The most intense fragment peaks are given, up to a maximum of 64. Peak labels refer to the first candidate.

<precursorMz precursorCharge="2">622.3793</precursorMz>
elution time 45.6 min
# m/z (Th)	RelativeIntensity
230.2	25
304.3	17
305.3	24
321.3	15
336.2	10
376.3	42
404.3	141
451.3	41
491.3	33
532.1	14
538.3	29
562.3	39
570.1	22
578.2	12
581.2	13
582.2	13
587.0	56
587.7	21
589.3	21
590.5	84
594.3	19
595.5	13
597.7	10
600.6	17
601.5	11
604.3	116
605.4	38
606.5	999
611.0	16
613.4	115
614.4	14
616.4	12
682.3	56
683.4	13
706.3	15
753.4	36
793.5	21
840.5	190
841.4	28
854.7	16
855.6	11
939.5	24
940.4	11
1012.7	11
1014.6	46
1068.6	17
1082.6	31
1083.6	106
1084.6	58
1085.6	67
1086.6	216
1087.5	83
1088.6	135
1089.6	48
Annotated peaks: a1 = 376.3, b1 = 404.3, y1 = 451.3, b2 = 491.3, y2 = 538.3, b3 = 562.3, parent-18(2+) = 613.4, y4 = 682.3, y4 13C = 683.4, y5 = 753.4, b6 = 793.5, y6 = 840.5, y6 13C = 841.4
Leading candidate: [TMTpro]-VSAGSSK[TMTpro]
Confidence: 95%
Formula: C41[13C]14H96N10[15N]4O17
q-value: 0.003
Taxon: Homo sapiens
Neutral mass: 1242.744 Da
Stretches of unproven order: G4-S5

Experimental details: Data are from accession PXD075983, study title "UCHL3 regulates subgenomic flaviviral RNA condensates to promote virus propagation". The sample comes from Homo sapiens. Peptides were produced with trypsin as the protease. The mass spectrometer used was Q Exactive HF, with CID as the fragmentation method. Fragments were measured at unit resolution, so match them within 0.5 m/z.